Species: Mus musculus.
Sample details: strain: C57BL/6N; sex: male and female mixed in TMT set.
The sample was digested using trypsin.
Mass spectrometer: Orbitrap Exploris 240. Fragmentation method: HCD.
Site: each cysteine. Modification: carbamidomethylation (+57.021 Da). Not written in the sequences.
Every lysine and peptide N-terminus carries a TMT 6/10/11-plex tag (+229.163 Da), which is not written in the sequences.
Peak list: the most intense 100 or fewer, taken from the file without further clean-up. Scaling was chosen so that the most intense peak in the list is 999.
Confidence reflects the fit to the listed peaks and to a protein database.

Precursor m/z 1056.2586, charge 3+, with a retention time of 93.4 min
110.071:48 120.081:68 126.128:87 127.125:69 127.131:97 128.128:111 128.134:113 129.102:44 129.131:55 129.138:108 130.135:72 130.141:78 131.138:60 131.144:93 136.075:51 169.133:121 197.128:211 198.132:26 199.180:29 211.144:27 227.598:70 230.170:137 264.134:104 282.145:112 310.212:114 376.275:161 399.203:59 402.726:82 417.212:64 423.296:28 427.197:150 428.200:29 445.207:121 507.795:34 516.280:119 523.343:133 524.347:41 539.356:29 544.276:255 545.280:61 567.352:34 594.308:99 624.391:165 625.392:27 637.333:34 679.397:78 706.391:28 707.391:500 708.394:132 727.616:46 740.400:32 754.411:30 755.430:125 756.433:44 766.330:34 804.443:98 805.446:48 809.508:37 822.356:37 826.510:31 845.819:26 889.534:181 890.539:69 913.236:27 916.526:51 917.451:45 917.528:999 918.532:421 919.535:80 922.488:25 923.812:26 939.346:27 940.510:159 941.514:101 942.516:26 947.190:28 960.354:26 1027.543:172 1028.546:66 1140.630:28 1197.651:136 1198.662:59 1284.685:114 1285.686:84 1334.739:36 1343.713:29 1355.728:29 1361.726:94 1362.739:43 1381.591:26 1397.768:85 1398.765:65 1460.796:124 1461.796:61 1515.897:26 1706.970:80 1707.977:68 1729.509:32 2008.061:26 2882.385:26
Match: YSGGLPLPPSYVPVILSGLSGQMTFK
Posterior probability: 0.99
Mods: only the fixed ones
Formula: C143[13C]8H238N30[15N]2O39S
Monoisotopic mass: 3165.7554 Da
Precursor mass error: -0.4 ppm
Backbone bonds with an ion: 16 of 25
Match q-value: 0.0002
Protein match: UDP-glucuronosyltransferase (Ugt2b36, Q3UEP4)
Residues: 184-209
Measured neutral mass: 3165.754 Da
Order taken from the database: Y1-G4, P8-Y11, P13-I15, G21-Q22
Ion assignments:
376.28 → y1
523.34 → y2
624.39 → y3
755.43 → y4
940.51 → y6
1027.54 → y7
1140.63 → y8
1197.65 → y9
1284.69 → y10
1397.77 → y11
1706.97 → y14
594.31 → b4
707.39 → b5
804.44 → b6
917.53 → b7
1361.73 → b11
1460.80 → b12
1343.71 → b11-H2O
679.40 → a5
889.53 → a7
169.13 → internal VP-CO
197.13 → internal VP
211.14 → internal LP
264.13 → internal PPS-H2O
282.15 → internal PPS
310.21 → internal PVI
423.30 → internal PVIL
445.21 → internal PPSY
544.28 → internal PPSYV
567.35 → internal PVILSG
120.08 → immonium F
136.08 → immonium Y
230.17 → tag ion
126.13 → reporter
127.13 → reporter
127.13 → reporter
128.13 → reporter
128.13 → reporter
129.13 → reporter
129.14 → reporter
130.14 → reporter
130.14 → reporter
131.14 → reporter
131.14 → reporter
198.13 → internal VP M+1
524.35 → y2 M+1
545.28 → internal PPSYV M+1
625.39 → y3 M+1
708.39 → b5 M+1
756.43 → y4 M+1
805.45 → b6 M+1
890.54 → a7 M+1
918.53 → b7 M+1
919.54 → b7 M+2
941.51 → y6 M+1
942.52 → y6 M+2
1028.55 → y7 M+1
1198.66 → y9 M+1
1285.69 → y10 M+1
1362.74 → b11 M+1
1398.77 → y11 M+1
1461.80 → b12 M+1
1707.98 → y14 M+1